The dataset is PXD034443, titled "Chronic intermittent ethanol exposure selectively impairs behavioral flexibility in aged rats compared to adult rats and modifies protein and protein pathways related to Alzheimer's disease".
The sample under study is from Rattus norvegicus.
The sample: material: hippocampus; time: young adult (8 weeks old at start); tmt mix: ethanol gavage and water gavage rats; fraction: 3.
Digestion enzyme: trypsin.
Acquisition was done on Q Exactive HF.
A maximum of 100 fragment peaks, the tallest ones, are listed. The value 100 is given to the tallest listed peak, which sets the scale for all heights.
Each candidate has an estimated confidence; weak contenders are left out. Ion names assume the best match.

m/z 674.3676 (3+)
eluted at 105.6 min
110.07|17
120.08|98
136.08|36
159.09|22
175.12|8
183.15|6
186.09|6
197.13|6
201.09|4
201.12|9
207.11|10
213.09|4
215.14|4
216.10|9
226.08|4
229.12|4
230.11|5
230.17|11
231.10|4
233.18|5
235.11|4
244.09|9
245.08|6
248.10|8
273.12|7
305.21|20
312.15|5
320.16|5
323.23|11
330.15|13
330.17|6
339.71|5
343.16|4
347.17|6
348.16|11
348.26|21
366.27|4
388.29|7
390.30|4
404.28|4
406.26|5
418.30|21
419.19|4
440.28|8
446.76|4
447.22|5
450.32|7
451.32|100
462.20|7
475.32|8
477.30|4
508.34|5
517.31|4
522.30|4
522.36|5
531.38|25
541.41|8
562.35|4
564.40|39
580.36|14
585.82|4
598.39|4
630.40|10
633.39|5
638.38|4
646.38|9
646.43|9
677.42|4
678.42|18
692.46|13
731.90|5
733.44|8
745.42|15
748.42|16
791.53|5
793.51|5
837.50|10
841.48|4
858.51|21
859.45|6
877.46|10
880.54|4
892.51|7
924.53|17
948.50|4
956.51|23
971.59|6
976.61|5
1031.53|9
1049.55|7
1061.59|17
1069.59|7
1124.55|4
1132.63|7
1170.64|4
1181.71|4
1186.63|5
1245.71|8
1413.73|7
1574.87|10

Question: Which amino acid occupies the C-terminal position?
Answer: Lysine, i.e. K.

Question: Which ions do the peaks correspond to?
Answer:
y1 +K[TMTpro] 451.32
y2 +E 580.36
y5 +GSL 837.50
y6 +S 924.53
y7 +H 1061.59
y8 +A 1132.63
y9 +L 1245.71
y12 +TEV 1574.87
b2 +[Acetyl]-AS 201.09
b3 +F 348.16
b4 +V 447.22
y2-H2O 562.35
y7-H2O++ 522.30
b3-H2O 330.15
a3 320.16
internal VTE-H2O 312.15
internal VTE 330.17
immonium H 110.07
immonium F 120.08
cleaved tag 305.21

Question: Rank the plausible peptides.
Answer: [Acetyl]-ASFVTEVLAHSGSLEK[TMTpro] - 0.99
Probably co-isolated: [TMTpro]-GIGTDEATIIDIITQR (3+, m/z 674.05): y1 175.12, b2 475.32, y4 517.31, y5 630.40, b4 633.39, y6 745.42, b5 748.42, y7 858.51, b6 877.46, b7 948.50, y8 971.59, b8 1049.55